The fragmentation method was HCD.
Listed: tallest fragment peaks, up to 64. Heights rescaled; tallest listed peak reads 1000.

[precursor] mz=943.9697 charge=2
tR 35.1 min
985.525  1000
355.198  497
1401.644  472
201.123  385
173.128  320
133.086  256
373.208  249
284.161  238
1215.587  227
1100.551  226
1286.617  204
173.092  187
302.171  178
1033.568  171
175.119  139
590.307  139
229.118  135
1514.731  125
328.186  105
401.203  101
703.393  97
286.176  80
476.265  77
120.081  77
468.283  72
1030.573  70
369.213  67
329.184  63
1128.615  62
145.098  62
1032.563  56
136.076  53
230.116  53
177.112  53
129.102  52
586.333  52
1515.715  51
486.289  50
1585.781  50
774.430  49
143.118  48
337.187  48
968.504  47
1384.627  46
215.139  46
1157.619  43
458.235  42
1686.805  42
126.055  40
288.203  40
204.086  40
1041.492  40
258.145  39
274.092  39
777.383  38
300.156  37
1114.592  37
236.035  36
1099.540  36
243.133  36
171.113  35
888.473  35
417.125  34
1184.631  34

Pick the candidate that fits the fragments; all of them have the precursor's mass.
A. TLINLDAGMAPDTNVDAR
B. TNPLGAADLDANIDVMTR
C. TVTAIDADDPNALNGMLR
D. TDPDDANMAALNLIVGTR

The answer is C. Matched b and y ions stand at 2 for A, 1 for B, 18 for C and 1 for D.

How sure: firm
Peak labels: y9 = 985.525 | b4-18 = 355.198 | y13 = 1401.644 | b2 = 201.123 | a2 = 173.128 | b4 = 373.208 | b3-18 = 284.161 | y11 = 1215.587 | y10 = 1100.551 | y12 = 1286.617 | internal-TA = 173.092 | b3 = 302.171 | y1 = 175.119 | y5 = 590.307 | internal-ID = 229.118 | y14 = 1514.731 | internal-TAID = 401.203 | y6 = 703.393 | internal-TAI = 286.176 | y4 = 476.265 | b5-18 = 468.283 | internal-TA-28 = 145.098 | b5 = 486.289 | y7 = 774.430 | y9-17 = 968.504 | y13-17 = 1384.627 | y16 = 1686.805 | y2 = 288.203 | internal-AID = 300.156 | y8 = 888.473 | internal-DADD = 417.125